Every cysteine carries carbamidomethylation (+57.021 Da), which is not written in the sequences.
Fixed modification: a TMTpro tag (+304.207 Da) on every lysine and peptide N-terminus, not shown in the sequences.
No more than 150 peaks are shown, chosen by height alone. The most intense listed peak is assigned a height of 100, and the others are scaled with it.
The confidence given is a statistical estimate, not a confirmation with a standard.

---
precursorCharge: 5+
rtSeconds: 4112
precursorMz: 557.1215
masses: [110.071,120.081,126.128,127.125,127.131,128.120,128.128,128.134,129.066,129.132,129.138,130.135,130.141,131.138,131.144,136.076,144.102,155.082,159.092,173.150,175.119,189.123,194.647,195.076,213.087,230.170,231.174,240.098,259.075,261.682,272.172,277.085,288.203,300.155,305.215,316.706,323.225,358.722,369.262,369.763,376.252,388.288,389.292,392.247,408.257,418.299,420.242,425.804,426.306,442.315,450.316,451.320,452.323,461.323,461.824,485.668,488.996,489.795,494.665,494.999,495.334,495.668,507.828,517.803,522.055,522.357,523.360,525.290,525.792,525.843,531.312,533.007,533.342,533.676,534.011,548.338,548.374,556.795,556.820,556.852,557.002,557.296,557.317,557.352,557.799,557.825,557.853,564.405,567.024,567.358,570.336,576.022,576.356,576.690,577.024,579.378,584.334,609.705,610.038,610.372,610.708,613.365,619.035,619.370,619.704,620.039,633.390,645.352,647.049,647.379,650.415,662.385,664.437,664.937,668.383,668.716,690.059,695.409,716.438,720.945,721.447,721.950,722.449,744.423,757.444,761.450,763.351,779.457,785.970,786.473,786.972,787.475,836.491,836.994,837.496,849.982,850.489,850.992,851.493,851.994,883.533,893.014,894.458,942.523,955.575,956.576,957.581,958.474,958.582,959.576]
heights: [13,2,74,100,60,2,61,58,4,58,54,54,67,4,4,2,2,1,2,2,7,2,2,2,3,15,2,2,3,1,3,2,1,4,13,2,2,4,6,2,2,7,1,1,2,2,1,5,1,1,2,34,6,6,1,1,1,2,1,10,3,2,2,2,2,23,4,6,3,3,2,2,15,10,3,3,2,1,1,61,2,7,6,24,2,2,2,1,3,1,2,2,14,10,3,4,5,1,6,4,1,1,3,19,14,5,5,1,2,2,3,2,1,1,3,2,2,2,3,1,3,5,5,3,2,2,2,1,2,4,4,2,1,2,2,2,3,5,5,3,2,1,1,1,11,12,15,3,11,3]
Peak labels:
451.320 y1 +K
522.357 y2 +A
261.682 y2^2
650.415 y3 +Q
779.457 y4 +E
369.262 b1^2 +K
425.804 b2^2 +L
461.323 b3^2 +A
525.843 b4^2 +E
494.999 b5^3 +K
533.342 b6^3 +D
576.356 b7^3 +E
619.370 b8^3 +E
668.383 b9^3 +M[+15.9949]
633.390 y3-NH3
761.450 y4-H2O
305.215 intact tag
126.128 reporter
127.125 reporter
127.131 reporter
128.128 reporter
128.134 reporter
129.132 reporter
129.138 reporter
130.135 reporter
130.141 reporter
131.138 reporter
131.144 reporter
369.763 b1^2 13C
426.306 b2^2 13C
452.323 y1 13C
461.824 b3^2 13C
495.334 b5^3 13C
495.668 b5^3 13C2
523.360 y2 13C
533.676 b6^3 13C
534.011 b6^3 13C2
576.690 b7^3 13C
577.024 b7^3 13C2
619.704 b8^3 13C
620.039 b8^3 13C2
668.716 b9^3 13C
Proposed sequence: KLAEKDEEM[+15.9949]EQAK (prob. 99%)
Modifications: oxidation on M9
Precursor mass error: -0.9 ppm
Intensity explained: 67%
Backbone bonds with an ion: 12 of 12
Precursor neutral mass: 2780.571 Da

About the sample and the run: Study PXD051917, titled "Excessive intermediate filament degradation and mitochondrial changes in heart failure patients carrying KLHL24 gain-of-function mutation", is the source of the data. Material from Homo sapiens was analysed. Proteins were proteolysed with trypsin. Instrument used: Orbitrap Exploris 480. Fragmentation used: HCD.